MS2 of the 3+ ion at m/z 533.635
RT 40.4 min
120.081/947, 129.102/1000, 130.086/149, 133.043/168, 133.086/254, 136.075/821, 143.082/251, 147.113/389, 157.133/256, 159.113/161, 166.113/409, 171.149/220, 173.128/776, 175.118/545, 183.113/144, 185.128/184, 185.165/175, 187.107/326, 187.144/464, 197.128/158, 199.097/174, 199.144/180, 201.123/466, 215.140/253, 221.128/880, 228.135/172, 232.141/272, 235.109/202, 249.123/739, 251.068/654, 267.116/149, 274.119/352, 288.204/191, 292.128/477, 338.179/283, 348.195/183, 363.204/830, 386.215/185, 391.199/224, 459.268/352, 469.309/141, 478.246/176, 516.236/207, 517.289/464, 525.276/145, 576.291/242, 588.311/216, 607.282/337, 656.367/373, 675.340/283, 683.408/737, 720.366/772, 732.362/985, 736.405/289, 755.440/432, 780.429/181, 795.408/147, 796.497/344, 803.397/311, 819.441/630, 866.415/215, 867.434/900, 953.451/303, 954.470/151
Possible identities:
- KLNLVDLAGSENIGR [almost certain, 99%]
Chemical formula: C68H119N21O23 | Calculated monoisotopic mass: 1597.8788 Da | Bonds covered: 9 of 14 | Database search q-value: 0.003 | From protein: Kinesin-like protein KIF11 (KIF11, P52732) | Position in protein: 260-274 | Protein's organism: Homo sapiens | Precursor neutral mass: 1597.883 Da | Residues the ladder does not order: K1-L4, V5-D6, N12-I13
Peaks accounted for: 732.36: y(7), 683.41: b(6), 175.12: y(1), 459.27: y(4), 796.50: b(7), 803.40: y(8), 675.34: y(6), 338.18: y(6)^2, 232.14: y(2), 588.31: y(5), 469.31: b(4)

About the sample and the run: Biological source: Homo sapiens. The study searches for proteins that bind cFeimin in human skeletal muscle cells. Flag-tagged cFeimin was overexpressed by adenoviral infection in HSkMC cells, pulled down with anti-Flag beads after 48 h of differentiation, and two SDS-PAGE gel regions were analysed by mass spectrometry. The sample: strain: HSkMC; material: skeletal muscle cells; genotype: overexpression of Flag-tagged cFeimin; treatment: adenoviral infection; bait Flag-cFeimin; time: 48 h differentiation; extract: anti-Flag (DYKDDDK) agarose pull-down; fraction: gel region 75-150 kDa. Enzyme: trypsin. Instrument = Orbitrap Fusion; fragmentation = HCD.